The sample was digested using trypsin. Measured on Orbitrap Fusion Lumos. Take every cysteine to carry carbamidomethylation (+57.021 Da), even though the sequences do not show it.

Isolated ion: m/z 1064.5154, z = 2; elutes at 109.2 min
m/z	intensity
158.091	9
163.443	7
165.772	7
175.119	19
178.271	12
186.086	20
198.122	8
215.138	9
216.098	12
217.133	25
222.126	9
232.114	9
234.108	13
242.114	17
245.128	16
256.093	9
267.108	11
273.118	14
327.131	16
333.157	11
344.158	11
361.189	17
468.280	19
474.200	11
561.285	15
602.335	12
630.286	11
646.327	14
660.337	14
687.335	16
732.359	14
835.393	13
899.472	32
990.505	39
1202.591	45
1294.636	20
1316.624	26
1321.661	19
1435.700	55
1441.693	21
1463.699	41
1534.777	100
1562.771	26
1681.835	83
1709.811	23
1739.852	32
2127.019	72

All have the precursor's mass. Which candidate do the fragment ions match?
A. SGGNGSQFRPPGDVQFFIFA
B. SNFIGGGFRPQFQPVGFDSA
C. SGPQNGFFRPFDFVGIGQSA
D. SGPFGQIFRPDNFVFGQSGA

D
The b and y ion matches total 0 for A, 0 for B, 1 for C and 13 for D.

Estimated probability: 99%
Peak identities:
y3-18	216.098
y3	234.108
b3	242.114
internal GQS	273.118
internal PDN	327.131
internal FGQ	333.157
y4-18	344.158
internal PDNF	474.200
b7	687.335
b13(2+)	732.359
b9	990.505
b11	1202.591
y12	1294.636
b12	1316.624
a13	1435.700
y13	1441.693
b13	1463.699
a14	1534.777
b14	1562.771
a15	1681.835
b15	1709.811
y16	1739.852